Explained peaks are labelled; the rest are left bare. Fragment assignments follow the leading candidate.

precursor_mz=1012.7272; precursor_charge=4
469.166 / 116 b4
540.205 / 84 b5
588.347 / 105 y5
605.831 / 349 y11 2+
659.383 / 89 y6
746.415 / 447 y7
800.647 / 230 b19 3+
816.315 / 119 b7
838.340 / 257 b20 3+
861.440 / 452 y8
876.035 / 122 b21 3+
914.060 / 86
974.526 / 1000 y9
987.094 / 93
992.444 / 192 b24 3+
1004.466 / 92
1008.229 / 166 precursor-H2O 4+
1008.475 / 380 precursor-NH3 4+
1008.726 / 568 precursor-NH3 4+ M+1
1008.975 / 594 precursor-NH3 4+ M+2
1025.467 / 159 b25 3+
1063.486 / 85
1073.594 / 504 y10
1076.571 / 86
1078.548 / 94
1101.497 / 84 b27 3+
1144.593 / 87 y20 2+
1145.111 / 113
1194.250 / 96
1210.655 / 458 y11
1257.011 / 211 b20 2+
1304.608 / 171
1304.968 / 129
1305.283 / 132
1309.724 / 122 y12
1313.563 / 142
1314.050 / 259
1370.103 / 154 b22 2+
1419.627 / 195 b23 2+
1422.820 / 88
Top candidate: HSEDAFEWYVNNMHHEEDELILVHVLDSAAIQTR, highly likely
PTMs: none
Formula: C178H263N49O58S
Calculated monoisotopic mass: 4046.8857 Da
Error: -1.5 ppm
Share of listed intensity explained: 81%
Cleavages seen: 15 of 33
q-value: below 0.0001
Source protein: UspA domain-containing protein (NEMVEDRAFT_v1g236573, A7RRQ2)
Protein positions: 21-54

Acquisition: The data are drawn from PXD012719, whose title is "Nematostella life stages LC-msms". The sample material stems from Nematostella vectensis. The sample was digested using trypsin. Spectra were acquired by HCD fragmentation; the instrument was Q Exactive.